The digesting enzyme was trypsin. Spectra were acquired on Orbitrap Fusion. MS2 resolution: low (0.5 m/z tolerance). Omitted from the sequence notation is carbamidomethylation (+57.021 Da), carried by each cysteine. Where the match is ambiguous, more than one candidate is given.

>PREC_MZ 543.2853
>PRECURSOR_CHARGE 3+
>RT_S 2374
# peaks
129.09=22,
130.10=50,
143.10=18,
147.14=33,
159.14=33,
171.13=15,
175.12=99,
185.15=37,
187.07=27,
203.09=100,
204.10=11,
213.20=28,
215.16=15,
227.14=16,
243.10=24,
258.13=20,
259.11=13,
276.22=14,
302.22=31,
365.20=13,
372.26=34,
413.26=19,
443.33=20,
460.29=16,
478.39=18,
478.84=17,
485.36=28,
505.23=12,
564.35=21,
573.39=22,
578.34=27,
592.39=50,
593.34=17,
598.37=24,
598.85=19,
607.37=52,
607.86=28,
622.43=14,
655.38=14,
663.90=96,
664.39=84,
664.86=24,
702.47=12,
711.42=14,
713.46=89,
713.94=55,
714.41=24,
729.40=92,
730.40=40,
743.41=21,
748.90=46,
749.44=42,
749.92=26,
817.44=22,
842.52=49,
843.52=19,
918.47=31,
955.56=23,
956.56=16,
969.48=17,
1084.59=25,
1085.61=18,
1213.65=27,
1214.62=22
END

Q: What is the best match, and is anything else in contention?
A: MAVLEELIHSTQEK (confidence 99%)

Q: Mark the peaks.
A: y1 = 147.14 | a2 = 175.12 | b2-H2O = 185.15 | b2 = 203.09 | y2 = 276.22 | b3 = 302.22 | y6^2 = 365.20 | y8^2 = 478.39 | y4 = 505.23 | y5 = 592.39 | y5 iso1 = 593.34 | y10-H2O^2 = 598.37 | y10^2 = 607.37 | y11^2 = 663.90 | y6-H2O = 711.42 | y12^2 = 713.46 | y6 = 729.40 | y6 iso1 = 730.40 | y13^2 = 748.90 | y7 = 842.52 | y7 iso1 = 843.52 | y8 = 955.56 | y8 iso1 = 956.56 | y9 = 1084.59 | y9 iso1 = 1085.61 | y10 = 1213.65 | y10 iso1 = 1214.62

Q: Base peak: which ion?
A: What appears at m/z 203.09 is b2, namely the first 2 residues (MA), charge 1+.

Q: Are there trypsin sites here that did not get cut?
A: It has none.

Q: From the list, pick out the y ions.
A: y1, y2, y4, y5, y6, y7, y8, y9, y10, y11, y12 and y13.